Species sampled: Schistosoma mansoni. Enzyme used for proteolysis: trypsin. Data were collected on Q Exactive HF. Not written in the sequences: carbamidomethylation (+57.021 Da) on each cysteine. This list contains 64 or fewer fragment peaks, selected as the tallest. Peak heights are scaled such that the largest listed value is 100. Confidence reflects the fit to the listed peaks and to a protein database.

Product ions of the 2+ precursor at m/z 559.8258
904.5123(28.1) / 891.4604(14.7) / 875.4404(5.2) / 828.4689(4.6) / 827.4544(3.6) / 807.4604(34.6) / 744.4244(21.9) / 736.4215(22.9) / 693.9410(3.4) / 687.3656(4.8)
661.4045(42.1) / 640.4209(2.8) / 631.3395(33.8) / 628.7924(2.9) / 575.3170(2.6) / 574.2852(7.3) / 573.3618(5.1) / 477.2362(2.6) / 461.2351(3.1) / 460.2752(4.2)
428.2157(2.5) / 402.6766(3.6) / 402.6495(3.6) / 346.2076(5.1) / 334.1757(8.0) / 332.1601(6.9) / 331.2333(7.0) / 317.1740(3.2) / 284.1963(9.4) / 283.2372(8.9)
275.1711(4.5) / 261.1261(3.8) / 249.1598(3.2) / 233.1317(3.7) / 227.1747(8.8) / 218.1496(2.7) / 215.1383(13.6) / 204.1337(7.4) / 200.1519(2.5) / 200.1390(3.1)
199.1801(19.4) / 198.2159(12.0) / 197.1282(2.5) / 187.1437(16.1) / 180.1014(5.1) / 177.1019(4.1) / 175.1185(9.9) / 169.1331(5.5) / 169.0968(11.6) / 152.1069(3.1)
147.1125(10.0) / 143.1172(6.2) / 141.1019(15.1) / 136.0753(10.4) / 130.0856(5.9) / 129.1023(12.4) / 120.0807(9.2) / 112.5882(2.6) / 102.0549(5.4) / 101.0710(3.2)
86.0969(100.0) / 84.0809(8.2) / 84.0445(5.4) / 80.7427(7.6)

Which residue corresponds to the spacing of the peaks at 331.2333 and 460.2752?
gap=129.0419; residue=glutamate (E); residue mass=129.0426

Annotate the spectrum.
84.0445  immonium E-H2O
84.0809  immonium K-NH3
86.0969  immonium L/I
102.0549  immonium E
129.1023  y1-H2O
130.0856  y1-NH3
136.0753  immonium Y
141.1019  int PA-CO
147.1125  y1
169.0968  int PA
187.1437  a2
197.1282  b2-H2O
200.1390  y2-H2O
215.1383  b2
218.1496  y2
284.1963  a3
331.2333  y3
332.1601  int PAY
460.2752  y4
477.2362  int AYLE
573.3618  y5
574.2852  int PAYLE
687.3656  int PAYLEL
736.4215  y6
807.4604  y7
904.5123  y8

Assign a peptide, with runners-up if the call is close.
LTPAYLELAK
Assignment confidence: very strong, 99%
Probable second peptide in the scan: ILM[Oxidation]IGLDAAGK (2+, m/z 559.32): y2 204.1337, b2 227.1747, y3 275.1711, y4 346.2076, y5 461.2351, y7 631.3395, y8 744.4244, y9 891.4604